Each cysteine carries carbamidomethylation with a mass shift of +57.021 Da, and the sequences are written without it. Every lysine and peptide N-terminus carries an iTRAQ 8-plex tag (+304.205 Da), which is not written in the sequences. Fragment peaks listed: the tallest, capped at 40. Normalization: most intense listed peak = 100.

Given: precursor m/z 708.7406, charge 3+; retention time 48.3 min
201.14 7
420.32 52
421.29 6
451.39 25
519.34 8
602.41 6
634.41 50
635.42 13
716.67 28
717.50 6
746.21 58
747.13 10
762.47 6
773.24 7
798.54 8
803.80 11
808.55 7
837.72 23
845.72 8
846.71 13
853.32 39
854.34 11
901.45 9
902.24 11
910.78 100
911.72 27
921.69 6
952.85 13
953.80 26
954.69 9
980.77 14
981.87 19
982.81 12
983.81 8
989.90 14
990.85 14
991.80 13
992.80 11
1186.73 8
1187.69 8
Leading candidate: DVDGATLARLDLEK
ID confidence: very strong
Precursor mass error: -2.3 ppm
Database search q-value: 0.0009
Observed mass: 2123.200 Da
Residues the ladder does not order: G4-A5, T6-R9
Identified fragments: 420.32 = b1 | 421.29 = b1 isotope | 451.39 = y1 | 519.34 = b2 | 602.41 = b9 2+ | 634.41 = b3 | 635.42 = b3 isotope | 716.67 = b11 2+ | 746.21 = y11 2+ | 762.47 = b5 | 773.24 = b12 2+ | 803.80 = y12 2+ | 808.55 = y4 | 837.72 = b13 2+ | 853.32 = y13 2+ | 921.69 = y5 | 1186.73 = b9-NH3

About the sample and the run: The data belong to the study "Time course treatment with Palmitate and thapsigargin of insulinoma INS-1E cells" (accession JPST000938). The specimen is from Rattus rattus. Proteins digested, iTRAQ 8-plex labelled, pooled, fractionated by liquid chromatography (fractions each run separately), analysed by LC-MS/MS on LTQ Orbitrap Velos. Sample conditions: material: INS-1E insulinoma cells; strain: INS-1E. Digestion enzyme: trypsin. The spectra come from LTQ Orbitrap Velos, and fragmentation was by CID. Expect fragment mass errors of up to 0.5 m/z.